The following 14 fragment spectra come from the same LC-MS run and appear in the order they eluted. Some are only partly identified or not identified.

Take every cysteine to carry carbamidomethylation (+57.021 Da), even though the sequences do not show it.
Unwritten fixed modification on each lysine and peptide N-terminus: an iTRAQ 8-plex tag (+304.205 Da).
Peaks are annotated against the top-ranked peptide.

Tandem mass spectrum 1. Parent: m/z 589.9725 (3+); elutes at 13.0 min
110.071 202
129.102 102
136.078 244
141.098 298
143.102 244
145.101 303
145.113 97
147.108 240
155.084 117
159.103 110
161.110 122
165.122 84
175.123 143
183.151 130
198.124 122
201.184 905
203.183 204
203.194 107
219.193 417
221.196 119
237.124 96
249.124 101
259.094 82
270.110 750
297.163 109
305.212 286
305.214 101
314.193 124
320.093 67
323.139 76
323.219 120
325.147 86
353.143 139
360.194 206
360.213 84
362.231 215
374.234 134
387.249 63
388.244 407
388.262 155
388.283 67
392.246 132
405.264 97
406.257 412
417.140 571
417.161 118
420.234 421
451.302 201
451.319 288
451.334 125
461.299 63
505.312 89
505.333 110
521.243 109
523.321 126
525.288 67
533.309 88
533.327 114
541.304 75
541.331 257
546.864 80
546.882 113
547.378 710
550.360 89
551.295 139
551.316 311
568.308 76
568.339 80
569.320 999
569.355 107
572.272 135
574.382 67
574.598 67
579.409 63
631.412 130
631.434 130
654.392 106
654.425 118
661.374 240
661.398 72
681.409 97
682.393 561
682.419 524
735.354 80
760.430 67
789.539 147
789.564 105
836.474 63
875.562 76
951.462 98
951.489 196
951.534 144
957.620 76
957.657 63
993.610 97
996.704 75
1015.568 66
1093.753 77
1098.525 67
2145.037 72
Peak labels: 305.212: intact tag; 360.194: y3+; 420.234: b1+; 572.272: y5+; 661.374: b3+; 1015.568: b7-H2O+
Candidate peptides:
1. N(+0.98)LQVTATYPDGQR 0.60
2. other 0.40

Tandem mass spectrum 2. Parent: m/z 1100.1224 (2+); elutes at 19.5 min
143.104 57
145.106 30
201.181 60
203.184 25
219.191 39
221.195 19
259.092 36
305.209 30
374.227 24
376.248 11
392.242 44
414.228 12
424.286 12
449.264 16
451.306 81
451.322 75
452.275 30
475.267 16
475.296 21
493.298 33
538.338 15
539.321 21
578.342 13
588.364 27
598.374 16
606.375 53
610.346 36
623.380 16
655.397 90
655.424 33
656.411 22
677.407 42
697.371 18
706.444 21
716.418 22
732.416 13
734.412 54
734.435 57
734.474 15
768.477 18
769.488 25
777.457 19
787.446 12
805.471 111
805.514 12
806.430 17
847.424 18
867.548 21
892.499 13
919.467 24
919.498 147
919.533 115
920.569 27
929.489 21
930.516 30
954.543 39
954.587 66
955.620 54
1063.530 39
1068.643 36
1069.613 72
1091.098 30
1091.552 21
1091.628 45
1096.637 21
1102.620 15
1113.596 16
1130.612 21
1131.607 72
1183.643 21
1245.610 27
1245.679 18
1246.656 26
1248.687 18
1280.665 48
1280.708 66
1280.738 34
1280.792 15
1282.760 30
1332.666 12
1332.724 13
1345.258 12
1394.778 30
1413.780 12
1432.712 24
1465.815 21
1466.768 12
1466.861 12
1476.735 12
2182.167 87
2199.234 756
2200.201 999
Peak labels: 392.242: b1+; 451.322: y1+; 493.298: b2+; 588.364: b3-H2O+; 606.375: b3+; 655.397: y3+; 716.418: b4-H2O+; 734.435: b4+; 787.446: b5-H2O+; 805.471: b5+; 867.548: y5+; 919.498: b6+; 954.587: y6+; 1069.613: y7+; 1091.098: prec-H2O++; 1102.620: a8+; 1113.596: b8-NH3+; 1130.612: b8+; 1183.643: y8+; 1280.708: y9+; 1332.666: b10+; 1394.778: y10+; 1465.815: y11+
Candidate peptides:
1. STLQANPNN(+0.98)SVIGFK 0.60
2. STLQANPN(+0.98)NSVIGFK 0.35
The doubt is over which residue is modified.

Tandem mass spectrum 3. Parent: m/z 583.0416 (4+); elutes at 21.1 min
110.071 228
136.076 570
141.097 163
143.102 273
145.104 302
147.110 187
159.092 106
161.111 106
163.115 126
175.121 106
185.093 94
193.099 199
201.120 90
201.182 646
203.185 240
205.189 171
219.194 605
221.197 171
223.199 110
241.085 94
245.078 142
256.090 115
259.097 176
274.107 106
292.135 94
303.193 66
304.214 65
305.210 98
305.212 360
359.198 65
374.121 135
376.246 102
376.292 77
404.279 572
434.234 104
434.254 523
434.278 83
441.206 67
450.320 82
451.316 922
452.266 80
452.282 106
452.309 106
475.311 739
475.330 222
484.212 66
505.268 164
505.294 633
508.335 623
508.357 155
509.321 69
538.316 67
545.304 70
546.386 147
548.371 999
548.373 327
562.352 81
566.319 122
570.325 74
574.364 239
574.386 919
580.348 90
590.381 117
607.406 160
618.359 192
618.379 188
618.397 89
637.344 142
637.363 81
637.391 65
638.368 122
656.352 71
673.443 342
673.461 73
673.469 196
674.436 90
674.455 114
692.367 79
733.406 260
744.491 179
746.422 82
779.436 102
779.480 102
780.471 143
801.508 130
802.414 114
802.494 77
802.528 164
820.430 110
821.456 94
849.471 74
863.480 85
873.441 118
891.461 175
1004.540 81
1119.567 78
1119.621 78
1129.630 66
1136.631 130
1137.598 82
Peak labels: 305.212: intact tag; 434.254: b1+; 451.316: y1+; 505.294: b2+; 548.371: y2+; 590.381: a3+; 618.379: b3+; 733.406: b4+; 802.414: b5-H2O+; 820.430: b5+; 821.456: y5+; 873.441: b6-H2O+; 891.461: b6+; 1004.540: b7+; 1119.567: b8+
Candidate peptides:
1. EALN(+0.98)SALDEEMSADPK 0.99
Chemical formula: C84[13C]14H161N23[15N]2O37S
Error: -10.4 ppm
Share of listed intensity explained: 25%
Backbone bonds with an ion: 11 of 15

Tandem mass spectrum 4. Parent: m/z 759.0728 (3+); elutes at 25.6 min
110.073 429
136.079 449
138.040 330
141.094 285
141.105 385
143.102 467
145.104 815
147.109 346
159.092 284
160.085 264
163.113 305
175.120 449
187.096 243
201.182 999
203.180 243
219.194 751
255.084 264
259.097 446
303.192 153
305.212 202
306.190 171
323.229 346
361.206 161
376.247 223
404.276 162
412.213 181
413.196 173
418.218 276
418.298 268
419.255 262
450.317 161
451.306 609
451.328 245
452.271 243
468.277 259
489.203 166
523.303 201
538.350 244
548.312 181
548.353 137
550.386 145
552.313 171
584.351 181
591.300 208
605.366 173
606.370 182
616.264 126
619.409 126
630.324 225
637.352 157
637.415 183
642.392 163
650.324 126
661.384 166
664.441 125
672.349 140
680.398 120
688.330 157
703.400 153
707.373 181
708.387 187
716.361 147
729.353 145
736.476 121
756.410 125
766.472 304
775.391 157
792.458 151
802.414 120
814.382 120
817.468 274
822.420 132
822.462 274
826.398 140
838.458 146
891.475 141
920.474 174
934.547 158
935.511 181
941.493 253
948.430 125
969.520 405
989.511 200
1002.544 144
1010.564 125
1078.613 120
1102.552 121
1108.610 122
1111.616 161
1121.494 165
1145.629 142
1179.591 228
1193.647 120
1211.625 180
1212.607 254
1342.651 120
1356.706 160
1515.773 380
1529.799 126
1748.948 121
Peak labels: 305.212: intact tag; 419.255: y5++; 538.350: y2+; 619.409: y3-H2O+; 637.352: b3+; 637.415: y3+; 680.398: a4+; 708.387: b4+; 766.472: y4+; 934.547: y6+; 969.520: b7+; 1193.647: y9+
Candidate peptides:
1. FANAGGFIGN(+0.98)SPAEVSK 0.60
2. FANAGGFIGNSPAEVSK with an M+1 precursor 0.10
3. other 0.30
Either deamidation, or the instrument picked a heavier isotope.

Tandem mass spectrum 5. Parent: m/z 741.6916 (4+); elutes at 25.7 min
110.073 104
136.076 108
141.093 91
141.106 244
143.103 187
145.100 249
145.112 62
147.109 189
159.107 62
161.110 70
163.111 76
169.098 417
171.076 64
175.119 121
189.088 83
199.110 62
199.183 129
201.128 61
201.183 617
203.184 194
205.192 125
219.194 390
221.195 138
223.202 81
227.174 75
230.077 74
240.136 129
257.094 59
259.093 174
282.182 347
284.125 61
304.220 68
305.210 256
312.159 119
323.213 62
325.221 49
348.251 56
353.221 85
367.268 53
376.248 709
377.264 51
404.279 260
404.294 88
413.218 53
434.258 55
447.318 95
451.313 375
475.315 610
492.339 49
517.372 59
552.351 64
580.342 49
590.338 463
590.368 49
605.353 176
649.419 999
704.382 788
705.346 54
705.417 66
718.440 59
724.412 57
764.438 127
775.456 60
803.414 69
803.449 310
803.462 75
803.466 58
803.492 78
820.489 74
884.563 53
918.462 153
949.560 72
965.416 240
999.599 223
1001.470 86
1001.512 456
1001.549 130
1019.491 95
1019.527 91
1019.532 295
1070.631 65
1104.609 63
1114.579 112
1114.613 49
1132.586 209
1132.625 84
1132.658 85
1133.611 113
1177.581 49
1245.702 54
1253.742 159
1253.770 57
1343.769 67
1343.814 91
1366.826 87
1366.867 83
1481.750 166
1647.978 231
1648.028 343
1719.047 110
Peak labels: 240.136: int APA; 282.182: int IAP; 305.210: intact tag; 348.251: a1+; 353.221: int IAPA; 376.248: b1+; 447.318: a2+; 451.313: y1+; 475.315: b2+; 590.338: b3+; 590.368: y5-NH3++; 605.353: int GKD; 649.419: y3+; 704.382: b4+; 718.440: int IGKD; 764.438: y4+; 775.456: a5+; 803.462: b5+; 1001.512: b7-H2O+; 1019.532: b7+; 1114.613: b8-H2O+; 1132.625: b8+; 1245.702: b9+; 1253.770: y6+; 1366.867: y7+; 1648.028: y10+; 1719.047: y11+
Candidate peptides:
1. AVN(+0.98)NVN(+0.98)TIIAPALIGKDPTK 0.90
2. AVNN(+0.98)VN(+0.98)TIIAPALIGKDPTK 0.05
The doubt is over which residue is modified.
Chemical formula: C112[13C]21H227N32[15N]3O39
Error: -3.3 ppm
Share of listed intensity explained: 44%
Backbone bonds with an ion: 14 of 19

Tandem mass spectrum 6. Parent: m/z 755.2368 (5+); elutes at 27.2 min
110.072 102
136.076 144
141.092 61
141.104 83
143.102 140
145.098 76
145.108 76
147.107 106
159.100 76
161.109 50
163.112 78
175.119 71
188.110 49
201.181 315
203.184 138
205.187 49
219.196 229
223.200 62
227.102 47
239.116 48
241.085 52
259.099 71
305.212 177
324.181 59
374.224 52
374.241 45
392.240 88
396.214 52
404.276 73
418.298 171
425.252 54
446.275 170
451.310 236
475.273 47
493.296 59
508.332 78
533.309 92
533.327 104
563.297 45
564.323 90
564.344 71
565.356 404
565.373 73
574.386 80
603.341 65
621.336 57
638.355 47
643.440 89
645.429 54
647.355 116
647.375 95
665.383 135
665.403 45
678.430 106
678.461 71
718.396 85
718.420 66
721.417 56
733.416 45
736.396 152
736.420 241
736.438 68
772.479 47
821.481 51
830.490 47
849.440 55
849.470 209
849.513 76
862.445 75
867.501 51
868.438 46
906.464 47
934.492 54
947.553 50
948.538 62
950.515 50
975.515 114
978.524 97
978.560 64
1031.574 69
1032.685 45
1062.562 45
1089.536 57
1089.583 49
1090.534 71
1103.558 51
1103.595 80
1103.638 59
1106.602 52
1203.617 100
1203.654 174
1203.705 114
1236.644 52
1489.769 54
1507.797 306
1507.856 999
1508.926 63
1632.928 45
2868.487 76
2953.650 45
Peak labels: 110.072: imm H; 305.212: intact tag; 392.240: b1+; 451.310: y1+; 475.273: b2-H2O+; 493.296: b2+; 508.332: y2+; 564.323: b3+; 565.356: y3+; 647.375: b4-H2O+; 665.383: b4+; 718.396: b5-H2O+; 736.420: b5+; 849.513: b6+; 947.553: y15++; 978.524: b7+; 1032.685: y7+; 1089.583: b8-H2O+; 1236.644: b9+; 1632.928: b25++
Candidate peptides:
1. STATALEEEPIKPAVQVEHTQLLIGGK 0.99
Chemical formula: C147[13C]21H283N42[15N]3O51
Error: -2.0 ppm
Share of listed intensity explained: 23%
Backbone bonds with an ion: 13 of 26

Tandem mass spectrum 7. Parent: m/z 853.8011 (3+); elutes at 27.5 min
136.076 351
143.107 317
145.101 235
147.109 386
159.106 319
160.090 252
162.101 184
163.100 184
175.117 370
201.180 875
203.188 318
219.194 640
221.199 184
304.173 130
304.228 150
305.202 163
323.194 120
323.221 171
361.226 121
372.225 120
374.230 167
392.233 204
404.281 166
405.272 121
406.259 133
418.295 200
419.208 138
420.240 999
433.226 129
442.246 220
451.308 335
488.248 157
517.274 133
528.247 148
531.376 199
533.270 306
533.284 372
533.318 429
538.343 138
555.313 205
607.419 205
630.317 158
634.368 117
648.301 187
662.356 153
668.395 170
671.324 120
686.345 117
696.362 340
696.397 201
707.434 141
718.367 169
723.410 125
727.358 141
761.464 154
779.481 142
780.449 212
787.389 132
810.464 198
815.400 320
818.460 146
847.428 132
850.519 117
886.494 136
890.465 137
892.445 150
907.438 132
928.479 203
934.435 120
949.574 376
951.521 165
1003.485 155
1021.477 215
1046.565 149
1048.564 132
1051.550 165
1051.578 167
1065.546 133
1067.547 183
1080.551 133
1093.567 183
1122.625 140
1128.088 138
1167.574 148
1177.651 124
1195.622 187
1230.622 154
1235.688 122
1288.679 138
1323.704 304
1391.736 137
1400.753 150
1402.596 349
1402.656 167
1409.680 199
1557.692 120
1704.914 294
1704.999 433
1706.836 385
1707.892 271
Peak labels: 136.076: imm Y; 420.240: b1+; 533.318: b2+; 607.419: y2+; 662.356: y9++; 668.395: a3+; 696.397: b3+; 761.464: y4-H2O+; 779.481: y4+; 850.519: y5+; 949.574: y6+; 1051.578: b6+; 1122.625: b7+; 1177.651: y8-H2O+; 1195.622: y8+; 1235.688: b8+; 1323.704: y9+
Candidate peptides:
1. DLYINQAIQMDVAGN(+0.98)RK with an M+1 precursor 0.90
Chemical formula: C97[13C]14H184N30[15N]2O34S
Share of listed intensity explained: 20%
Backbone bonds with an ion: 11 of 16

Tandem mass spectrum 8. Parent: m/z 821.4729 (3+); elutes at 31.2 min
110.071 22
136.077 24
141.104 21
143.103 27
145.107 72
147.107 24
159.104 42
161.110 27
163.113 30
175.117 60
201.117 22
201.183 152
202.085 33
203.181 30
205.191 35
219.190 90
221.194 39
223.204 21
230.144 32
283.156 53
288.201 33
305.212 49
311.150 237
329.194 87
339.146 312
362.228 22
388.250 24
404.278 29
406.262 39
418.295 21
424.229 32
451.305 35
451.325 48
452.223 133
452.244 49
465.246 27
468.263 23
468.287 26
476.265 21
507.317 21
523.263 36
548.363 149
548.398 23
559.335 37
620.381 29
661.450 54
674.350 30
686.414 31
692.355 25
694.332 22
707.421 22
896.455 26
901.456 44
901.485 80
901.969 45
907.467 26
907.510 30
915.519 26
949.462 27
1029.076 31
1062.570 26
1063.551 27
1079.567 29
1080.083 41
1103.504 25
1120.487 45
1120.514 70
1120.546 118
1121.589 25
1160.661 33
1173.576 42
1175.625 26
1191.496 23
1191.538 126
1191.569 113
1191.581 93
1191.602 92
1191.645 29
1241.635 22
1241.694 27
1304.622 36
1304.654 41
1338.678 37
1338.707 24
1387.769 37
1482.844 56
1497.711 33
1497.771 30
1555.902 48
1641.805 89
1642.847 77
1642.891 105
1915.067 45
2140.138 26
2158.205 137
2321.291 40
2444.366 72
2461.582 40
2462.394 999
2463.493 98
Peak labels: 305.212: intact tag; 406.262: b1+; 451.325: y1+; 507.317: b2+; 548.363: y2+; 620.381: b3+; 661.450: y3+; 707.421: b4+; 901.485: b14++; 907.510: b6+; 1029.076: y16++; 1555.902: y11+; 1915.067: b15+; 2462.394: prec+
Candidate peptides:
1. TTLSAEPIRDLANDLPK 0.75
2. other 0.25

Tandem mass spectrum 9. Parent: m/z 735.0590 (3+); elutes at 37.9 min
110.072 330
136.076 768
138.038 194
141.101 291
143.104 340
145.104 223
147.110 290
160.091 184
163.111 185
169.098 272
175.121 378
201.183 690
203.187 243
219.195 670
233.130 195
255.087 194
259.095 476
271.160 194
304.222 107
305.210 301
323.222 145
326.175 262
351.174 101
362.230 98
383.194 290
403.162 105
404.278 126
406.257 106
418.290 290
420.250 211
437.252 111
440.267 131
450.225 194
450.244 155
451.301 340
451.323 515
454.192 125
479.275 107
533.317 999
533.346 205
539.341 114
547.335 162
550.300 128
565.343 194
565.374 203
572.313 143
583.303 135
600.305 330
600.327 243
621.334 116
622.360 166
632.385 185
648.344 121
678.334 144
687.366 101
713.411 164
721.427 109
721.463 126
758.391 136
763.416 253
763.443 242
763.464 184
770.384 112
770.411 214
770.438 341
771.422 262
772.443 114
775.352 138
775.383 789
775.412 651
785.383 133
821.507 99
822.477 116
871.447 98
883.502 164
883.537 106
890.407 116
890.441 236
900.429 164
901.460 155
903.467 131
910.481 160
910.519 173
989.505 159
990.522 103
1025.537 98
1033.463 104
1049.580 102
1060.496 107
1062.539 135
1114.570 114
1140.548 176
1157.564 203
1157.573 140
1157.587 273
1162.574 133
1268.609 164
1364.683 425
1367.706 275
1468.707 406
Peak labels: 418.290: b1+; 451.323: y1+; 533.317: b2+; 632.385: b3+; 721.463: y4+; 763.443: b4+; 910.519: b5+; 1025.537: b6+; 1140.548: b7+; 1268.609: b9+; 1364.683: b10-NH3+
Candidate peptides:
1. LDVMFN(+0.98)N(+0.98)AGITGVNK 0.98
Chemical formula: C83[13C]14H159N23[15N]2O30S
Error: -12.0 ppm
Share of listed intensity explained: 15%
Backbone bonds with an ion: 10 of 14

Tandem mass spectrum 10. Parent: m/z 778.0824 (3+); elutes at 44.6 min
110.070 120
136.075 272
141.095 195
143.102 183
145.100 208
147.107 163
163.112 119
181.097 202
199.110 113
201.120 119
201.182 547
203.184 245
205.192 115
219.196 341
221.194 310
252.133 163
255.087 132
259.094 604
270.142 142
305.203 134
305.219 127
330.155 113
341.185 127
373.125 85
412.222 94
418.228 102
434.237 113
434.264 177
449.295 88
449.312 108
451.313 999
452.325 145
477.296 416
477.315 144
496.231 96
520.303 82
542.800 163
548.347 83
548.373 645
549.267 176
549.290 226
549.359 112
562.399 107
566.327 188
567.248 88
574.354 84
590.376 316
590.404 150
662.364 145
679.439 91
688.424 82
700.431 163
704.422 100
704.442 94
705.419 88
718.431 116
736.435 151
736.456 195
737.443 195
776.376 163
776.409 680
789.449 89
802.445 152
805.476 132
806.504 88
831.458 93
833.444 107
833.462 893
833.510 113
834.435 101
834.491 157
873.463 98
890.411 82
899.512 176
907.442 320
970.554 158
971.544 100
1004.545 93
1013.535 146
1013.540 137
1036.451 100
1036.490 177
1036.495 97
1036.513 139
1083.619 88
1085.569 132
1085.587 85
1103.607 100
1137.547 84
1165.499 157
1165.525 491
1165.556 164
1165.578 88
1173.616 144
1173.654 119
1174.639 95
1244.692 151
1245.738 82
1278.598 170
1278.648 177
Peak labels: 451.313: y1+; 548.373: y2+; 549.290: b2+; 662.364: b3+; 718.431: y4-H2O+; 736.456: y4+; 776.409: b4+; 890.411: b5-NH3+; 907.442: b5+; 1036.495: b6+; 1165.525: b7+; 1278.598: b8+
Candidate peptides:
1. EDLNMEEIFGLSTPK with an M+1 precursor 0.99
Chemical formula: C89[13C]14H167N23[15N]2O33S
Share of listed intensity explained: 23%
Backbone bonds with an ion: 10 of 14

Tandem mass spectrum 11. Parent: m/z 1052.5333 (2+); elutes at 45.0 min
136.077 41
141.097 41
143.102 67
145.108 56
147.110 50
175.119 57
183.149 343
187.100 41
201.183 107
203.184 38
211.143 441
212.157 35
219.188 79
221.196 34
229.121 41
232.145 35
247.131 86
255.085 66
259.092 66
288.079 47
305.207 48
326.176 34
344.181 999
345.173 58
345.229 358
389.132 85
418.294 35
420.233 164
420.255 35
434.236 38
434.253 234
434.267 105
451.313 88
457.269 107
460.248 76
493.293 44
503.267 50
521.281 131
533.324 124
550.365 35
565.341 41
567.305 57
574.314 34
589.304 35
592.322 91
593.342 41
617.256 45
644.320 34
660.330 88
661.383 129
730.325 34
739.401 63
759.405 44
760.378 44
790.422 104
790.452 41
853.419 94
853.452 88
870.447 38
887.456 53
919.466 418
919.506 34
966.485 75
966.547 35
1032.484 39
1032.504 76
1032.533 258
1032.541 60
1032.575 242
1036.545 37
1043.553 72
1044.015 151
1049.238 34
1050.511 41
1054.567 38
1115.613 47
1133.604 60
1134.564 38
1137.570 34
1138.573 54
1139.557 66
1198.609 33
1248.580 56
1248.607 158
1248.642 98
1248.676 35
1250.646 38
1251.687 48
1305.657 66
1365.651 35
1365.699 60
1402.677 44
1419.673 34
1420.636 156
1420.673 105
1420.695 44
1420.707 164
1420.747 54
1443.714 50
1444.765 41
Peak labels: 136.077: imm Y; 175.119: y1+; 345.229: y3+; 434.253: b1+; 460.248: y4+; 493.293: a2+; 503.267: b2-H2O+; 521.281: b2+; 574.314: b3-H2O+; 589.304: y5+; 592.322: b3+; 660.330: y6+; 739.401: b4+; 759.405: y7+; 853.452: b5+; 870.447: y8-NH3+; 887.456: y8+; 1032.504: y9-H2O+; 1036.545: b7-NH3+; 1050.511: y9+; 1137.570: y10+; 1138.573: y10+ 13C; 1198.609: b8-H2O+; 1250.646: y11+; 1443.714: b10+
Candidate peptides:
1. ESAFNLSYQVAEDLGR with an M+1 precursor 0.90
2. ESAFN(+0.98)LSYQVAEDLGR 0.10
Either deamidation, or the instrument picked a heavier isotope.
Chemical formula: C85[13C]7H143N24[15N]O31
Share of listed intensity explained: 21%
Backbone bonds with an ion: 14 of 15

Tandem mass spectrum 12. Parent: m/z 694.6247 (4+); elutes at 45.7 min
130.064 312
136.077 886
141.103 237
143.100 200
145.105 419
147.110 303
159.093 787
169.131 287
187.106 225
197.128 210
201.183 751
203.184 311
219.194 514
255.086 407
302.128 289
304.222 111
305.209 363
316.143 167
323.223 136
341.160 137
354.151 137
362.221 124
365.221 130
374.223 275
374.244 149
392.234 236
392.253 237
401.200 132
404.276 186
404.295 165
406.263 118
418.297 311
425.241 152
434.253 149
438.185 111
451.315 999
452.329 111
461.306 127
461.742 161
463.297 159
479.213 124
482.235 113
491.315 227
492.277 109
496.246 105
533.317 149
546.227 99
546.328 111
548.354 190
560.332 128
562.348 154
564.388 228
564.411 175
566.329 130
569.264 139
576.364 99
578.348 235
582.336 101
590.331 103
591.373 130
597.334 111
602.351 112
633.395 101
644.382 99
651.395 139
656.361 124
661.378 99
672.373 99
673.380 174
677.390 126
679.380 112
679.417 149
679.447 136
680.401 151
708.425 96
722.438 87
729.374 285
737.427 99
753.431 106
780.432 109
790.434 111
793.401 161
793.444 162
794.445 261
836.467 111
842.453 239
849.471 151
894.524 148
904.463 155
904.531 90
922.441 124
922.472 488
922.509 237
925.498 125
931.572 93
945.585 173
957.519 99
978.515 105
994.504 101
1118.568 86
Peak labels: 136.077: imm Y; 159.093: imm W; 305.209: intact tag; 401.200: int VSVD; 425.241: int EPVV; 451.315: y1+; 491.315: b2+; 560.332: b3-H2O+; 564.411: y2+; 578.348: b3+; 651.395: a4+; 661.378: b4-H2O+; 679.380: b4+; 679.417: y3+; 793.444: b5+; 794.445: y4+; 904.463: b6-H2O+; 922.472: b6+; 925.498: prec+++; 957.519: y5+
Candidate peptides:
1. SVSTNEPVVSVDWLYDN(+0.98)LK with an M+1 precursor 0.70
2. other 0.30

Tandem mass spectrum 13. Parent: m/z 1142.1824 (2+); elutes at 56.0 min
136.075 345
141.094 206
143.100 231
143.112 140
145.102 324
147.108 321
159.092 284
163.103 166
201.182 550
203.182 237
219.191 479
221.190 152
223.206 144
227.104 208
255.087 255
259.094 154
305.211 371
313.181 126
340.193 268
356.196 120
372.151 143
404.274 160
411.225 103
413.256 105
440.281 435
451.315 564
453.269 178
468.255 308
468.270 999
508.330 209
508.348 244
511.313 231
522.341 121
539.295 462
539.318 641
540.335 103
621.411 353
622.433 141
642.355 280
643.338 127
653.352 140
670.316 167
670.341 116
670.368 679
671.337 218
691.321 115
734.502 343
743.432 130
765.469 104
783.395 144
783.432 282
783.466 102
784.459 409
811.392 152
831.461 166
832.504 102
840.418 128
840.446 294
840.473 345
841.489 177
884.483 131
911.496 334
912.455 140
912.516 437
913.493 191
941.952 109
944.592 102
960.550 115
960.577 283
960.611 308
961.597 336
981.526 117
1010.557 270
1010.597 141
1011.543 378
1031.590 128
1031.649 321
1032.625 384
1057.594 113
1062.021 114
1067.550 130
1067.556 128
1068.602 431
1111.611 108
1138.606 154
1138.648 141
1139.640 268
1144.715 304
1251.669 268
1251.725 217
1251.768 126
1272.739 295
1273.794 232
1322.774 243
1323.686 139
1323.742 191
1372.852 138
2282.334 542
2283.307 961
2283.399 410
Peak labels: 136.075: imm Y; 305.211: intact tag; 440.281: a1+; 451.315: y1+; 453.269: int PEIL; 468.270: b1+; 508.348: y2+; 511.313: a2+; 539.318: b2+; 621.411: y3+; 642.355: a3+; 670.341: b3+; 734.502: y4+; 783.432: b4+; 840.446: b5+; 911.496: b6+; 960.611: y6+; 1010.557: b7+; 1031.649: y7+; 1138.606: b9+; 1144.715: y8+; 1251.725: b10+; 2282.334: prec+
Candidate peptides:
1. YAMLGAVGAIAPEILGK with an M+1 precursor 0.99
Chemical formula: C91[13C]14H176N24[15N]2O27S
Share of listed intensity explained: 32%
Backbone bonds with an ion: 14 of 16

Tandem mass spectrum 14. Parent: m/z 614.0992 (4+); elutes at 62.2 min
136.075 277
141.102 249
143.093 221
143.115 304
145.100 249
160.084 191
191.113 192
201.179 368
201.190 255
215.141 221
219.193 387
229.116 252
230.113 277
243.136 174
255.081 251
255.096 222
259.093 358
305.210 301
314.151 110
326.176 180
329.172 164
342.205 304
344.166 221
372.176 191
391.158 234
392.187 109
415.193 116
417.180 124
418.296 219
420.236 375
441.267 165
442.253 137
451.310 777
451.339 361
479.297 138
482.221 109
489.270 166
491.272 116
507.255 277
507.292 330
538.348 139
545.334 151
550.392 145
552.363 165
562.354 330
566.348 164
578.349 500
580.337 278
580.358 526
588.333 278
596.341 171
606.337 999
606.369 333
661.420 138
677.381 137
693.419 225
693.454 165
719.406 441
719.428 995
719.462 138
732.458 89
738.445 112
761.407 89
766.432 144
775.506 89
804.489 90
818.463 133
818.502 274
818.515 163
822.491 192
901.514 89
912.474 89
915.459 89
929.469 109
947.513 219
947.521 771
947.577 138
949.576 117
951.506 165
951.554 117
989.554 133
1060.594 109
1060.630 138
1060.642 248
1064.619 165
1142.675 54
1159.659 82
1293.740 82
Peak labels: 342.205: int IVE; 372.176: int IEE; 420.236: b1+; 451.310: y1+; 489.270: b2-H2O+; 562.354: y2-H2O+; 578.349: a3+; 580.358: y2+; 588.333: b3-H2O+; 606.337: b3+; 693.454: y3+; 719.428: b4+; 804.489: y4-H2O+; 818.502: b5+; 822.491: y4+; 947.521: b6+; 1060.630: b7+; 1064.619: y6+; 1293.740: y8+
Candidate peptides:
1. DSVIVELVTQIEELEK with an M+1 precursor 0.85
2. DSVIVELVTQ(+0.98)IEELEK 0.10
Either deamidation, or the instrument picked a heavier isotope.
Chemical formula: C95[13C]14H186N24[15N]2O36
Share of listed intensity explained: 36%
Backbone bonds with an ion: 12 of 15

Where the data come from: The sample derives from Arachis hypogaea. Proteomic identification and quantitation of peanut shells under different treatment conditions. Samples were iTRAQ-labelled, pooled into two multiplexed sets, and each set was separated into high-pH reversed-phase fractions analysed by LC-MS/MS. Experimental condition: run type: fraction series; material: shell; extract: high-pH reversed-phase peptide fraction; itraq channels: mixed treatment conditions. The digesting enzyme was trypsin. MS instrument: TripleTOF 5600.